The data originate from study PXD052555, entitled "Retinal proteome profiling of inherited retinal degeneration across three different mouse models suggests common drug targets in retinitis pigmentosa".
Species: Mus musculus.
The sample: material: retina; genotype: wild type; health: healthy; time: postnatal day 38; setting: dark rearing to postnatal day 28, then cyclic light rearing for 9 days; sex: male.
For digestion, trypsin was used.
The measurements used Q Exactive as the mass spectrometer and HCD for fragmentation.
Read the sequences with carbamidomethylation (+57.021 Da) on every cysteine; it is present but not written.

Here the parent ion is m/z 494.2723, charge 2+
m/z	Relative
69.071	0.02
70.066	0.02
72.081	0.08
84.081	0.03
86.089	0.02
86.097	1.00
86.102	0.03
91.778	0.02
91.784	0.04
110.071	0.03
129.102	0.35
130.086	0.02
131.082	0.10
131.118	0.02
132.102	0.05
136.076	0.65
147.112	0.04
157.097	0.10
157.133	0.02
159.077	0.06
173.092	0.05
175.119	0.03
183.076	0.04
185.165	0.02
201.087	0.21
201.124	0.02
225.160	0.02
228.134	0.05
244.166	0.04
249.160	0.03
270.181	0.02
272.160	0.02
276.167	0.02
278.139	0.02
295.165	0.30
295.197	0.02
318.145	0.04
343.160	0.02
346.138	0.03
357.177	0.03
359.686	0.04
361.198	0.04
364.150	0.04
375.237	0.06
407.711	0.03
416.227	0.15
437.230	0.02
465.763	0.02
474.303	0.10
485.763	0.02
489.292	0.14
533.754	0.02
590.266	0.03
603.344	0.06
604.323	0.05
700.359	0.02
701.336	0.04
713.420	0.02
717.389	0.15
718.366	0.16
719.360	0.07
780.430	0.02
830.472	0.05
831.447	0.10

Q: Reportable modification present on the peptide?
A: None to report.

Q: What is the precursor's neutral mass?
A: 986.530 Da, i.e. (m/z − 1.00728) × 2.

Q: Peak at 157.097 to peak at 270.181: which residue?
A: The residue mass of leucine or isoleucine (L/I) is 113.084, which matches the gap of 113.084.

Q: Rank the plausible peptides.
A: GVINDWRK (confidence 99%)

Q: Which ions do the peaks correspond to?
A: {"72.081": "Imm-V", "84.081": "Imm-K-NH3", "86.097": "Imm-L/I", "129.102": "a2", "130.086": "y1-NH3", "147.112": "y1", "157.097": "b2", "228.134": "internal-IN", "270.181": "b3", "343.160": "internal-IND", "359.686": "y5^2", "407.711": "y6-NH3^2", "416.227": "y6^2", "465.763": "y7^2", "485.763": "p-NH3^2", "489.292": "y3", "604.323": "y4", "700.359": "y5-H2O", "701.336": "y5-NH3", "718.366": "y5", "831.447": "y6"}

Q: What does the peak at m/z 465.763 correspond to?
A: Peak m/z 465.763 -> y7^2: the last 7 residues (VINDWRK), charge 2+.